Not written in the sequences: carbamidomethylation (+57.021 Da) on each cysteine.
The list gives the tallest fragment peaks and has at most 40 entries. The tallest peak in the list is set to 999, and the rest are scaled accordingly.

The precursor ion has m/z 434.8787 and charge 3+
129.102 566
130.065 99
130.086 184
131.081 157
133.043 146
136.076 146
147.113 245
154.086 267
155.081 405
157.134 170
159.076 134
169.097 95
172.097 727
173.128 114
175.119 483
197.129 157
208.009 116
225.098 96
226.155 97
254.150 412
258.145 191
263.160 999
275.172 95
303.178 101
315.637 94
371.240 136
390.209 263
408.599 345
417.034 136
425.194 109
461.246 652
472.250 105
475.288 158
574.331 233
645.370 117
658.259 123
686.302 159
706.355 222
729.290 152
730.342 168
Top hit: SM[Oxidation]SHQAAIASQR
Confidence: 0.99
Alternative assignments: none found
Molecular formula: C51H87N19O19S
Monoisotopic mass: 1301.6146 Da
Matched intensity: 21%
Bond coverage: 6 of 11
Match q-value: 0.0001
Source protein: Vacuolar protein sorting-associated protein 26B (VPS26B, Q4G0F5)
Location: 302-313
Peaks accounted for: 461.246 (y4) | 175.119 (y1) | 390.209 (y3) | 574.331 (y5) | 658.259 (b6) | 645.370 (y6) | 303.178 (y2)

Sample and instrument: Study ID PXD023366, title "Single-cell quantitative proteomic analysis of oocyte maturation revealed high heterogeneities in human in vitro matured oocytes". The specimen is from Homo sapiens. Sample details: material: oocyte (single cell); time: germinal vesicle stage; treatment: none (immature). The digest was prepared with trypsin. Fragmentation: HCD; instrument: Q Exactive HF.